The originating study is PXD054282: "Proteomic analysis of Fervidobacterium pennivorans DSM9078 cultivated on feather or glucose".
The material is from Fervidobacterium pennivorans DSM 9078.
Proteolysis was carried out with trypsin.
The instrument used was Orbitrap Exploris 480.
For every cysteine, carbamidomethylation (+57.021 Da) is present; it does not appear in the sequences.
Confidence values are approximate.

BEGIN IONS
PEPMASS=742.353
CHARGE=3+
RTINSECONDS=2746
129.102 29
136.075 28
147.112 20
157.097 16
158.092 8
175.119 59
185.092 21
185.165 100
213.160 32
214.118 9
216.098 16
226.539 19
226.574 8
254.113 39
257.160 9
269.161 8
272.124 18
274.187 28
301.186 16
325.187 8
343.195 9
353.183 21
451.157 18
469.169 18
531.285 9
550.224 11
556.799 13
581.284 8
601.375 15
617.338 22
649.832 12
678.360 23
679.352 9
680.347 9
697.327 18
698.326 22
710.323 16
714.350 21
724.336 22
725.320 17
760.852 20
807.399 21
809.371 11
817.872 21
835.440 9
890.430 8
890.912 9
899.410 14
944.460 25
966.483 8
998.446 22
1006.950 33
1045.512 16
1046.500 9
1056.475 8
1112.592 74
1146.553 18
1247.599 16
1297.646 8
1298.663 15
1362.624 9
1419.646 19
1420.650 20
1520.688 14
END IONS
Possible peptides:
1. IVGGTYNTGDTTTHEFGAEVR 0.99
Modified residues: none; Elemental formula: C95H145N27O35; Monoisotopic mass: 2224.0396 Da; Bonds covered: 16 of 20; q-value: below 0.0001; Protein match: Uncharacterized protein (Ferpe_1924, H9UEN0); Protein positions: 178-198; Taxon: Fervidobacterium pennivorans; Precursor neutral mass: 2224.037 Da; Order taken from the database: G3-T5, G17-E19
Ions assigned:
  129.102 int VG-CO
  136.075 immonium Y
  157.097 int VG
  158.092 y1-NH3
  175.119 y1
  185.165 a2
  213.160 b2
  214.118 int VGG
  216.098 int NT
  257.160 y2-NH3
  274.187 y2
  531.285 y5
  678.360 y6
  710.323 y13(2+)
  760.852 y14(2+)
  807.399 y7
  817.872 y15(2+)
  899.410 y16(2+)
  944.460 y8
  998.446 y19-NH3(2+)
  1006.950 y19(2+)
  1045.512 y9
  1056.475 y20(2+)
  1146.553 y10
  1247.599 y11
  1362.624 y12
  1419.646 y13
  1420.650 y13+i
  1520.688 y14